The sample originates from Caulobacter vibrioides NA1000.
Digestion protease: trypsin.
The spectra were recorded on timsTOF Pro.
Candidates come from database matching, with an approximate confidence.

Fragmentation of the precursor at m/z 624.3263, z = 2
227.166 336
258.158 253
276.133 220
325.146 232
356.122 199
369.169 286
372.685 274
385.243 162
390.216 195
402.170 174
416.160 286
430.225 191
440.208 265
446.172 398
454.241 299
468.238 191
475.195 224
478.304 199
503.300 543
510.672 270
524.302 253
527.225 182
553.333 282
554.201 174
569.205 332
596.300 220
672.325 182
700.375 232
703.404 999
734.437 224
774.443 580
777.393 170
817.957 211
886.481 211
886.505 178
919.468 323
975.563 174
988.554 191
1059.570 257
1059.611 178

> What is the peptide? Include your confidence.
GMADVATVLWGK [confident, 99%]

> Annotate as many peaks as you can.
390.216 (y3); 503.300 (y4); 703.404 (y6); 774.443 (y7); 988.554 (y9); 1059.570 (y10); 527.225 (b6-H2O); 385.243 (internal-ATVL)

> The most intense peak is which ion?
At m/z 703.404 the ion is y6, which denotes the last 6 residues (TVLWGK), charge 1+.

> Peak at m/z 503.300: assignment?
The ion y4 gives the peak at m/z 503.300; it corresponds to the last 4 residues (LWGK), charge 1+.